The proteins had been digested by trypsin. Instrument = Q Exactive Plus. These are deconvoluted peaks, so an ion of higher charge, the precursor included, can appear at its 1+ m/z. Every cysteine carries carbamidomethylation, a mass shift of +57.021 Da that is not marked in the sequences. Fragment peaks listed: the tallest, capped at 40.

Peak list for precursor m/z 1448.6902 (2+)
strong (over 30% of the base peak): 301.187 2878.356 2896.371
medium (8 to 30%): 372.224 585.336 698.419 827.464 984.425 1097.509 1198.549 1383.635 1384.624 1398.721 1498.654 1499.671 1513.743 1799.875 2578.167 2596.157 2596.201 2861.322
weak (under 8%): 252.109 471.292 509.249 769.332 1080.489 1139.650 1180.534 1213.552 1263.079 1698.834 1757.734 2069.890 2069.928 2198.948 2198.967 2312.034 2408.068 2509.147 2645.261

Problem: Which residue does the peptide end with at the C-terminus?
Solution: K = lysine.

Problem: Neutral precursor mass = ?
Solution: 2895.366 Da, from (m/z − 1.00728) × 2.

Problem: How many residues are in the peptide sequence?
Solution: A total of 27 residues.

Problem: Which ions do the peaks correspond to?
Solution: 301.19 y3, 372.22 y4, 471.29 y5, 585.34 y6, 698.42 y7, 827.46 y8, 1139.65 y11, 1398.72 y14, 1513.74 y15, 1698.83 y17, 1799.88 y18, 2645.26 y25, 252.11 b2, 509.25 b4, 769.33 b6, 984.43 b8, 1097.51 b9, 1198.55 b10, 1383.64 b12, 1498.65 b13, 1757.73 b16, 2069.93 b19, 2198.97 b20, 2312.03 b21, 1213.55 b22 2+, 1263.08 b23 2+, 2596.20 b24, 1080.49 b9-NH3, 1180.53 b10-H2O, 2408.07 b22-H2O, 2578.17 b24-H2O, 2896.37 precursor

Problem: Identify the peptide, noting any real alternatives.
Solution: NHKEEMSQLTGQN(deam)SGDVNVEINVAPGK - almost certain

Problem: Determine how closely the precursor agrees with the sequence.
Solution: The calculated m/z comes out at 1448.6907, for an error of -0.4 ppm.